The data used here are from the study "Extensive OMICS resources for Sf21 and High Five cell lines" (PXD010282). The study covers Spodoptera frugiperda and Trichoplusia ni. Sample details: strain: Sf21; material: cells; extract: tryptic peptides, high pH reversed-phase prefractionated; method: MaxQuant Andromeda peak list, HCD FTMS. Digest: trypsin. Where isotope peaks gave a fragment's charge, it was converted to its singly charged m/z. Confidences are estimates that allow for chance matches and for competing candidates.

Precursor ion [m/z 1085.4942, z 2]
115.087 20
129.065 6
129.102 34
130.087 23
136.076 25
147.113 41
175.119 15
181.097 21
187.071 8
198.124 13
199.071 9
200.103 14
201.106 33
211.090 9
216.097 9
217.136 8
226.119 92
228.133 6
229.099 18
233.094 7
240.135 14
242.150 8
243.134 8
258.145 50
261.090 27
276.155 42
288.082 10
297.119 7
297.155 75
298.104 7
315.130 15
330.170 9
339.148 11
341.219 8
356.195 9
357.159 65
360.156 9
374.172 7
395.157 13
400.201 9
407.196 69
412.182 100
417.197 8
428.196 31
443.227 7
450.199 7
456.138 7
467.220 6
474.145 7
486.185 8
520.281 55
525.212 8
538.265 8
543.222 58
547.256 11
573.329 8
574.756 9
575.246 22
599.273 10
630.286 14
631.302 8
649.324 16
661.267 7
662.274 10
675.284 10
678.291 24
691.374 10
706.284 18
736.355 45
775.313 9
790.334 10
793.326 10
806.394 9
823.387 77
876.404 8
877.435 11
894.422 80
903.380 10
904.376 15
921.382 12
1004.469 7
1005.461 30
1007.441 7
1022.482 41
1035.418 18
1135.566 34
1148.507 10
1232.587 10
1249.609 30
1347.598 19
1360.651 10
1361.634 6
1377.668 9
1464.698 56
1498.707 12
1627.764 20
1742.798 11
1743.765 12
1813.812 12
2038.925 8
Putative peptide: MPQADYSQNLQASSELMEK (secure)
Molecular formula: C90H144N24O34S2
Monoisotopic mass: 2168.9718 Da
Bonds covered: 18 of 18
Source protein: SFRICE_027072 (SFRICE_027072, A0A2H1WIG8)
Position in protein: 479-497
Organism: Spodoptera frugiperda
Measured neutral mass: 2168.974 Da
Residues the ladder does not order: none
Peak annotations: internal PQAD at 412.18, internal PQ at 226.12, y8 at 894.42, y7 at 823.39, internal PQA at 297.16, y3 at 407.20, b3 at 357.16, b5 at 543.22, y13 at 1464.70, y4 at 520.28, y2-H2O at 258.15, y6 at 736.36, y2 at 276.16, y1 at 147.11, y9 at 1022.48, y10 at 1135.57, y1-H2O at 129.10, a2 at 201.11, b4 at 428.20, y11 at 1249.61, y9-NH3 at 1005.46, internal ME at 261.09, immonium Y at 136.08, a6 at 678.29, y1-NH3 at 130.09, internal PQADY at 575.25, y14 at 1627.76, b12 at 1347.60, b6 at 706.28, b9 at 1035.42, b2 at 229.10, y5 at 649.32, internal QAD at 315.13, internal QA at 200.10, internal PQ-CO at 198.12, y16 at 1813.81, b8 at 921.38, b3-H2O at 339.15, y15 at 1742.80, y11-NH3 at 1232.59, b10 at 1148.51, internal PQADYS at 662.27, y12-NH3 at 1360.65, b7 at 793.33, b2-H2O at 211.09, a4 at 400.20, b7-H2O at 775.31, internal SQ at 216.10, internal QNL at 356.20, y12 at 1377.67, y18 at 2038.93, internal LQ at 242.15, internal AD at 187.07, y8-H2O at 876.40, internal EL at 243.13, b5-H2O at 525.21, internal SSEL at 417.20, internal ME-CO at 233.09, internal ELM at 374.17, internal SQNL at 443.23, y9-H2O at 1004.47, internal NL at 228.13